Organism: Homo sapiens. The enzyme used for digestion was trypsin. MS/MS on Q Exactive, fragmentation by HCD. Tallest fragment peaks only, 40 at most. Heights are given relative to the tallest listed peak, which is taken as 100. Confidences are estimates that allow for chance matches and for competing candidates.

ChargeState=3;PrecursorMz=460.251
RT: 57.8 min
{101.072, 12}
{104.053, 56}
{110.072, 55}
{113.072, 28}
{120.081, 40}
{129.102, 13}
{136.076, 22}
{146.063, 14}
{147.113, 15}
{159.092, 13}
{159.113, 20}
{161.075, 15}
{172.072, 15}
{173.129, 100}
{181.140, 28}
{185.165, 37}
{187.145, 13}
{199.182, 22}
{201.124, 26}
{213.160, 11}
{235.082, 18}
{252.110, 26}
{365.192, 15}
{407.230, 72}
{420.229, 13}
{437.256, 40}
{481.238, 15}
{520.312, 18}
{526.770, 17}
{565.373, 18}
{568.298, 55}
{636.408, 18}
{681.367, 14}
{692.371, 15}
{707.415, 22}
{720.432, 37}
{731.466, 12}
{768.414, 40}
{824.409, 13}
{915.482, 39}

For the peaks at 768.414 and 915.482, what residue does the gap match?
The difference is 147.068, which corresponds to phenylalanine (F), residue mass 147.068.

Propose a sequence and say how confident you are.
VLNHFSIMQQR(+6) (prob. 99%)

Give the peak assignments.
181.140 = y1, 437.256 = y3, 568.298 = y4, 768.414 = y6, 915.482 = y7, 526.770 = y8++, 213.160 = b2, 420.229 = y3-NH3, 185.165 = a2, 173.129 = int. SI-CO, 201.124 = int. SI, 252.110 = int. NH, 365.192 = int. LNH, 101.072 = Imm-Q, 104.053 = Imm-M, 110.072 = Imm-H, 120.081 = Imm-F